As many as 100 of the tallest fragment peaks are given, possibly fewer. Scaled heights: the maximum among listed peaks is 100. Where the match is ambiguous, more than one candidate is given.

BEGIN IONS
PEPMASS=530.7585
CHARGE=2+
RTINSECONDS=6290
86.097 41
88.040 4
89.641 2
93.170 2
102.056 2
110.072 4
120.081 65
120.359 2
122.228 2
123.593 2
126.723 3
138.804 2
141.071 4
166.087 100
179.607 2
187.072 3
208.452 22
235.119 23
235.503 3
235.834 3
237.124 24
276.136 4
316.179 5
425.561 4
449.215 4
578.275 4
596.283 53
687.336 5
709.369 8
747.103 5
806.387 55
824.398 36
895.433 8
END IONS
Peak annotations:
166.087 y_1+
237.124 y_2+
235.119 b_2+
449.215 b_4+
596.283 b_5+
709.369 b_6+
824.398 b_7+
895.433 b_8+
316.179 b_3-H2O+
578.275 b_5-H2O+
806.387 b_7-H2O+
187.072 DA internal
687.336 PVDFLD internal
86.097 imm. L/I
88.040 imm. D
110.072 imm. H
120.081 imm. F
Best match: HPVDFLDAF, 99%
Modified residues: none | Formula: C51H69N11O14 | Bond coverage: 6 of 8 | Protein's organism: Homo sapiens

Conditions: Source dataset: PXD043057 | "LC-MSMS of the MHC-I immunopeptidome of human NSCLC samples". Species: Homo sapiens. Sample conditions: material: lung tumor tissue; clinical group: non-small cell lung carcinoma; extract: MHC class I immunoprecipitation (W6/32), eluted peptides. Note that the peptides were measured with no protease digestion. Instrument: orbitrap.